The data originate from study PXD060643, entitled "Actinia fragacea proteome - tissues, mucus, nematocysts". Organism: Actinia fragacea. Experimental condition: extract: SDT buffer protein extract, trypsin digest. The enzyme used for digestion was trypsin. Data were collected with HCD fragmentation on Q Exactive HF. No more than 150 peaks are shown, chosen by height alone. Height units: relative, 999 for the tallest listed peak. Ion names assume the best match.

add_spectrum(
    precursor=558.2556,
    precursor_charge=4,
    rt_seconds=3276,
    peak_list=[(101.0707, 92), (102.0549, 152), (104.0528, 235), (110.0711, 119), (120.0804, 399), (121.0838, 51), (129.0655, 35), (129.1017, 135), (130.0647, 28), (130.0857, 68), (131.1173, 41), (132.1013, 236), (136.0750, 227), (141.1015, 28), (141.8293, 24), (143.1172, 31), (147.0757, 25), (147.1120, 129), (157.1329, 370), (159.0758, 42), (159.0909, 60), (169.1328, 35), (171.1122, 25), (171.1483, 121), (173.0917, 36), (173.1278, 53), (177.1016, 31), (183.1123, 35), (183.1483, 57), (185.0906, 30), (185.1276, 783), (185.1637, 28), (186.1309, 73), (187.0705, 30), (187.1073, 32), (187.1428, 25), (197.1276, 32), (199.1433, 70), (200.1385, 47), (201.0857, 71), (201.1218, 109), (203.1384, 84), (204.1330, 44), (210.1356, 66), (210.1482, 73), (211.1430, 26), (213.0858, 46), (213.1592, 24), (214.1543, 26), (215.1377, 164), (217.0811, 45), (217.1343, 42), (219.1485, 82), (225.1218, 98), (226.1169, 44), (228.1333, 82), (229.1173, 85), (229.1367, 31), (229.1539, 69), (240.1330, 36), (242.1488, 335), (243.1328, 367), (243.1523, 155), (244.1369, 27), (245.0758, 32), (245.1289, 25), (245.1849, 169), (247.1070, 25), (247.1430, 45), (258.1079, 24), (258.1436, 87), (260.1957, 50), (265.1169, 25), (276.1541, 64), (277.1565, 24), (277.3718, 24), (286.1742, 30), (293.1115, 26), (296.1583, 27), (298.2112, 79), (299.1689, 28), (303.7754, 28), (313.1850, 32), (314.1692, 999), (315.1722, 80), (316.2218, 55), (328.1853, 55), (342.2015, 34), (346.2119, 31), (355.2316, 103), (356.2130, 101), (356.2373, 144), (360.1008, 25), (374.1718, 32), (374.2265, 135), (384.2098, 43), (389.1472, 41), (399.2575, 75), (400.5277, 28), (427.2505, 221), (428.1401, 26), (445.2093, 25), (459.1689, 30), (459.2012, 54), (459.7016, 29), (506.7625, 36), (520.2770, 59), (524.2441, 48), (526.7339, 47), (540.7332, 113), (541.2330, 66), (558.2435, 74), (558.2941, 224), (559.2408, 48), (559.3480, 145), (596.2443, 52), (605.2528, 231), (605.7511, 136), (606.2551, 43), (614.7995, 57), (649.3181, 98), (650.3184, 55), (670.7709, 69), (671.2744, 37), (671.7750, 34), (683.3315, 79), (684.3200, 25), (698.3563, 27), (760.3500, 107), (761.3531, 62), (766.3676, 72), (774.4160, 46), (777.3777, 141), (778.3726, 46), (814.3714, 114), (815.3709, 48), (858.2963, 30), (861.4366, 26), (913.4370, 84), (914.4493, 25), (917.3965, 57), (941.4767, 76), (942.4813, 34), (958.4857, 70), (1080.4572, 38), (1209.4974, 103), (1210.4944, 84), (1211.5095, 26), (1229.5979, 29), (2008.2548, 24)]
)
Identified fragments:
immonium Q: 101.0707
immonium E: 102.0549
immonium M: 104.0528
immonium H: 110.0711
y1-H2O: 129.1017
y1-NH3: 130.0857
immonium Y: 136.0750
y1: 147.1120
b3-H2O(2+): 185.0906
b2-H2O: 240.1330
b2: 258.1436
y2: 276.1541
y2+i: 277.1565
internal EMI: 374.1718
internal QEM: 389.1472
b7(2+): 459.2012
b7(2+)+i: 459.7016
y4: 520.2770
b4: 524.2441
b8(2+): 540.7332
b8(2+)+i: 541.2330
b9-H2O(2+): 596.2443
b9(2+): 605.2528
b9(2+)+i: 605.7511
b9(2+)+2i: 606.2551
y5: 649.3181
y5+i: 650.3184
b10(2+): 670.7709
b10(2+)+i: 671.2744
b10(2+)+2i: 671.7750
y6-NH3: 760.3500
y6-NH3+i: 761.3531
y6: 777.3777
b7: 917.3965
b8: 1080.4572
b9: 1209.4974
b9+i: 1210.4944
ID: KEEHYTEYEMIQEMIEK, high, 99%
PTMs: none
Chemical formula: C97H148N22O34S2
Explained intensity: 25%
Bond coverage: 11 of 16
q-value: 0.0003
Protein match: Spectrin alpha chain, non-erythrocytic 1-like (LOC116308157, A0A6P8J9G7)
Position in protein: 1141-1157
Measured neutral mass: 2228.993 Da
Cleavage: one end was not made by the enzyme
Residues whose order the peaks leave open: K1-E2, E3-H4, Y5-E7, M14-I15